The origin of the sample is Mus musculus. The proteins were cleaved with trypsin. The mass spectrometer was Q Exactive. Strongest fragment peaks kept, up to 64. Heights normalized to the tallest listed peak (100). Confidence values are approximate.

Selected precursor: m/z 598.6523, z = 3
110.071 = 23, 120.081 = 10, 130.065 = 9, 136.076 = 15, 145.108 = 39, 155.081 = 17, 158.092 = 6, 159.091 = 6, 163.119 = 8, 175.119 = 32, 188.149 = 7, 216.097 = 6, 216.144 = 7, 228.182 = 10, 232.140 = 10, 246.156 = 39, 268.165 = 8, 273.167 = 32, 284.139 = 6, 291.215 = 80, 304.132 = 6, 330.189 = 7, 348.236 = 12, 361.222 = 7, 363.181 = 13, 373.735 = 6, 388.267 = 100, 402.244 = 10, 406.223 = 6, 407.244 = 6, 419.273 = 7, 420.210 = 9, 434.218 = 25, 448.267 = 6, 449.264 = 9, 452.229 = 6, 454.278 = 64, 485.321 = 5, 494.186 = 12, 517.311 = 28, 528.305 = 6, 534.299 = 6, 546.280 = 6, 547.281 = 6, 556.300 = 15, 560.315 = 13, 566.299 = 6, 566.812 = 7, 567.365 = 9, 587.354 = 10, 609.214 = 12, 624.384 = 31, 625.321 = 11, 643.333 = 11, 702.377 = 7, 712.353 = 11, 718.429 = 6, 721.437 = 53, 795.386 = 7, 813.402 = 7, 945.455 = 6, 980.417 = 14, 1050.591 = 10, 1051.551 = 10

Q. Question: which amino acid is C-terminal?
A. K, lysine.

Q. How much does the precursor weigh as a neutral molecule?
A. 1792.935 Da. Working: subtract the proton mass 1.00728 from the m/z, then multiply by 3.

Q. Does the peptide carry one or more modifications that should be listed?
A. Yes. To be listed: an iTRAQ 4-plex tag on the N-terminus and an iTRAQ 4-plex tag on K13.

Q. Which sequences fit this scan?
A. (+144.10)-QPWSSTNQPGIYK(+144.10) (0.99)

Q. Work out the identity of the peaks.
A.
m/z 136.076: immonium Y
m/z 145.108: cleaved tag
m/z 159.091: immonium W
m/z 268.165: PGI internal
m/z 273.167: b1
m/z 291.215: y1
m/z 361.222: y5^2
m/z 454.278: y2
m/z 528.305: a3
m/z 556.300: b3
m/z 567.365: y3
m/z 624.384: y4
m/z 625.321: b4-H2O
m/z 643.333: b4
m/z 712.353: b5-H2O
m/z 721.437: y5
m/z 813.402: b6-H2O
m/z 945.455: b7

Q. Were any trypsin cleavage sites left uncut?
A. Missed sites: 0.

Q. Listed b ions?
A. b1, b3, b4 and b7.